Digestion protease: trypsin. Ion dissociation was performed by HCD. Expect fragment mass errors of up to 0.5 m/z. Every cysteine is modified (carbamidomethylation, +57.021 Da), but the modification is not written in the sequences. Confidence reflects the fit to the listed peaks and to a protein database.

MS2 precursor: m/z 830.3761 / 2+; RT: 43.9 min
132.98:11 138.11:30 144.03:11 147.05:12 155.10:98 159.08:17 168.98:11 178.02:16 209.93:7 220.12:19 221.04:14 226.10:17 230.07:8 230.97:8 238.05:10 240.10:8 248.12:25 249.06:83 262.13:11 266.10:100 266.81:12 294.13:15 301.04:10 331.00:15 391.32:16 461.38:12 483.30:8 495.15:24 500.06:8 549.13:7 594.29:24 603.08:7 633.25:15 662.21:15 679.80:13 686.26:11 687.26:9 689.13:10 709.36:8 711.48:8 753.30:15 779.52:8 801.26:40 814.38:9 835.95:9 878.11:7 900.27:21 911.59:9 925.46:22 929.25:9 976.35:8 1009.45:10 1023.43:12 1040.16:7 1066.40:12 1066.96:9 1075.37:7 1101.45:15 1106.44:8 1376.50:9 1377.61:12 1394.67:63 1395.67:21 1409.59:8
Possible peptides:
1. HQPAWDSEDVSNFK | 99%
PTMs: none
Elemental formula: C73H102N20O25
Theoretical neutral mass: 1658.7325 Da
Precursor error: +3.1 ppm
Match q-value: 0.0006
Termini: one end was not made by the enzyme
Fragment ions:
- 266.10: b2
- 249.06: b2-NH3
- 1394.67: y12
- 248.12: b2-H2O
- 495.15: y4
- 594.29: y5
- 925.46: y8
- 1395.67: y12 M+1
- 159.08: immonium W
- 294.13: y2
- 1023.43: y9-NH3
- 147.05: y1
- 1066.40: b9
- 1377.61: y12-NH3
- 238.05: a2
- 709.36: y6